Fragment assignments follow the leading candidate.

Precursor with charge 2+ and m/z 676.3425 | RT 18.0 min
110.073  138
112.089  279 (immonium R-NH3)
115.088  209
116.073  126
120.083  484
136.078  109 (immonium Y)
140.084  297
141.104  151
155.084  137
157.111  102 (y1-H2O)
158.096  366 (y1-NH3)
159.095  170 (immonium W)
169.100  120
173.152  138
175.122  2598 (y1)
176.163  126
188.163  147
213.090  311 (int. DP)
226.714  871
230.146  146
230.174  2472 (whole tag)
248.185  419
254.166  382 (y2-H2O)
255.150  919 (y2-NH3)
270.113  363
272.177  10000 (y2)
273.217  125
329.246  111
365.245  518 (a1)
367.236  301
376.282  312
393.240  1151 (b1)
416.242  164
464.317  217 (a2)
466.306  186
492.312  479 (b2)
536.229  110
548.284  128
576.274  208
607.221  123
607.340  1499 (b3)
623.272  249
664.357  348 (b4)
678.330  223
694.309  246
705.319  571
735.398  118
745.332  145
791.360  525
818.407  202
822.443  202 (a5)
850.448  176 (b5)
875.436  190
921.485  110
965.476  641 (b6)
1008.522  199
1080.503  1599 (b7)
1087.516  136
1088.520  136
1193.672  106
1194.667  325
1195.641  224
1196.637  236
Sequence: (+229.16)-YVDGWDDPR (confidence 0.99)
Modifications: a TMT 6/10/11-plex tag on the N-terminus; Chemical formula: C58[13C]4H87N14[15N]O19; Calculated monoisotopic mass: 1350.6407 Da
Probably co-isolated: (+229.16)-GEC(+57.02)EIGPDFPASSC(+57.02)NR/3 at m/z 675.64, with b2 416.242, y4 536.229, b3 576.274, y5 623.272, y6 694.309, b4 705.319, y7 791.360, b5 818.407, b6 875.436, b8 1087.516

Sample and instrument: The sample analysed here came from Arabidopsis thaliana. Conditions of this sample: material: whole seedlings. Protein digestion was performed with trypsin. Instrument and fragmentation method: Q Exactive, HCD.